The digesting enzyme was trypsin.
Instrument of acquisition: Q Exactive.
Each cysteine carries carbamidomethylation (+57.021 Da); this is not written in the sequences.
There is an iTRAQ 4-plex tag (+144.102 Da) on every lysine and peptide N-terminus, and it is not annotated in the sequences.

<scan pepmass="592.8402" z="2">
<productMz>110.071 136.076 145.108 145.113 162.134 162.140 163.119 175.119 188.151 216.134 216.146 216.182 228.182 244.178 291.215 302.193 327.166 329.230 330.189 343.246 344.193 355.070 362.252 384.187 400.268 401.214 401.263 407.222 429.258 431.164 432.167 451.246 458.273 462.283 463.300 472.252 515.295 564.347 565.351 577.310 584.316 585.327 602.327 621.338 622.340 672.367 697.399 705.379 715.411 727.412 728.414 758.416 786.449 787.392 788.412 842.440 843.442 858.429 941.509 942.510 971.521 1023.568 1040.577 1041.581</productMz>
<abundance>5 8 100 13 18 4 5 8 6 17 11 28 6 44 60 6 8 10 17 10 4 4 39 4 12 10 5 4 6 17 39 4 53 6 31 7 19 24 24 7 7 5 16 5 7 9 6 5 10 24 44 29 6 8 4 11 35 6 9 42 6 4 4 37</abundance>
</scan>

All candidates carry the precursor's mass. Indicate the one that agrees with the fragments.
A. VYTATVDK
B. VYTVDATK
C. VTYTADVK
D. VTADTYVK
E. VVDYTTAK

VVDYTTAK, choice E. How many b and y ions match? 3 for A, 4 for B, 3 for C, 3 for D and 11 for E.

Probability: 99%
Fragment ions:
- immonium Y, 136.076
- whole tag, 145.108
- a_1, 216.182
- b_1, 244.178
- y_1, 291.215
- b_2, 343.246
- y_2, 362.252
- b_3, 458.273
- y_3, 463.300
- y_4, 564.347
- b_4, 621.338
- y_5, 727.412
- y_6, 842.440
- y_7, 941.509